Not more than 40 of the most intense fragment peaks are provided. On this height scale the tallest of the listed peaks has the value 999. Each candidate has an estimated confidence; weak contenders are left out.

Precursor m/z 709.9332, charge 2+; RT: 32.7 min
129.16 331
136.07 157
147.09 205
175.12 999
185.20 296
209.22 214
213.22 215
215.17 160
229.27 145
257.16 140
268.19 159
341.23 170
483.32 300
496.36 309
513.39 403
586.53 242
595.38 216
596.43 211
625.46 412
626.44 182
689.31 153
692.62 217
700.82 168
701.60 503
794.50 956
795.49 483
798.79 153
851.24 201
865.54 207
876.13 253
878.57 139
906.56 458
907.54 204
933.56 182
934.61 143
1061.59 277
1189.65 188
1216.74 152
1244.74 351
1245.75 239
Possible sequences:
1. LVQQRPALPGLAR [secure, 99%]
Modifications: none | Monoisotopic mass: 1417.8518 Da | Error: +0.1 ppm | Share of listed intensity explained: 58% | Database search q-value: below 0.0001 | Protein match: HEAT repeat-containing protein 3 (HEATR3, Q7Z4Q2) | Position in protein: 65-77 | Protein's organism: Homo sapiens | Measured neutral mass: 1417.852 Da | Order not fixed by the main ion series: L1-V2, Q4-R5, P6-A7, P9-A12
Explained peaks: 175.12: y(1)+, 185.20: a(2)+, 213.22: b(2)+, 341.23: b(3)+, 513.39: y(5)+, 625.46: b(5)+, 626.44: y(6)+, 700.82: precursor-H2O++, 794.50: y(8)+, 795.49: y(8)+ iso1, 878.57: a(8)+, 906.56: b(8)+, 907.54: b(8)+ iso1, 933.56: y(9)-NH3+, 1061.59: y(10)-NH3+, 1189.65: y(11)-NH3+, 1216.74: a(12)+, 1244.74: b(12)+, 1245.75: b(12)+ iso1

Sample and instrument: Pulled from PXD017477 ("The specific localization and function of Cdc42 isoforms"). The sample analysed here came from Homo sapiens. The sample: strain: HEK; material: cell lysate; extract: GFP-Trap immunoprecipitation, on-bead trypsin/LysC digest; time: 2 days after transfection. The digesting enzyme was trypsin. The instrument was Orbitrap Fusion, and the fragmentation method was HCD. Low-resolution MS/MS; allow 0.5 m/z on fragment masses.